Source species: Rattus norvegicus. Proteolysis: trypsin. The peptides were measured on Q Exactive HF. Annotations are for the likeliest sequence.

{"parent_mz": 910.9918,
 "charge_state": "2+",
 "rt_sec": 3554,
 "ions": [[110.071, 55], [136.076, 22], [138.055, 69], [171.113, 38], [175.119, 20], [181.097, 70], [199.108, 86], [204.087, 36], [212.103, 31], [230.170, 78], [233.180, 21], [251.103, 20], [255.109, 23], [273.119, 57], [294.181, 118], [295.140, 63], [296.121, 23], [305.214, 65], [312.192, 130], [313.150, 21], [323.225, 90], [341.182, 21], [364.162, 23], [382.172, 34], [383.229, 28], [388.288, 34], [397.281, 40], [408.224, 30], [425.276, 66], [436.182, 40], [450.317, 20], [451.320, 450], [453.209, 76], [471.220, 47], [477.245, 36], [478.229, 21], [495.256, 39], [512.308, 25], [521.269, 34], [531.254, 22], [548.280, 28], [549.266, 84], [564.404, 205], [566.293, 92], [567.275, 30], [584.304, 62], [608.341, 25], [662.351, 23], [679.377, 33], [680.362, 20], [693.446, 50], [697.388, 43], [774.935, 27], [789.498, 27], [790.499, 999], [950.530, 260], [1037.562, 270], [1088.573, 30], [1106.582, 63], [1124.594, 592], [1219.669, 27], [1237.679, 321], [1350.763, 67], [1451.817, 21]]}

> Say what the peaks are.
int. PT-CO (171.11); int. PT-H2O (181.10); int. PT (199.11); int. NP (212.10); b3-H2O (255.11); b3 (273.12); int. PTL-H2O (294.18); int. NPT-H2O (295.14); whole tag (305.21); int. PTL (312.19); int. NPT (313.15); int. PTLL (425.28); y1 (451.32); b5-H2O (453.21); b5 (471.22); int. PTLLS (512.31); y2 (564.40); b6-H2O (566.29); b6-NH3 (567.28); b6 (584.30); b7-H2O (679.38); b7-NH3 (680.36); y3 (693.45); b7 (697.39); y11(2+) (774.94); y4 (790.50); y5 (950.53); y6 (1037.56); y7-H2O (1106.58); y7 (1124.59); y8-H2O (1219.67); y8 (1237.68); y9 (1350.76); y10 (1451.82)

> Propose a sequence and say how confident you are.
{"ASNPTLLSSC(cam)PEIK(tmtpro)": "almost certain"}

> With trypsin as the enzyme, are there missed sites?
None.

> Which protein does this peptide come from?
Pyridoxal phosphate homeostasis protein (Plpbp, A0ABK0LN13), residues 77 to 90.

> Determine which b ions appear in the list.
b3, b5, b6 and b7.

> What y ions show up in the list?
y1, y2, y3, y4, y5, y6, y7, y8, y9, y10 and y11.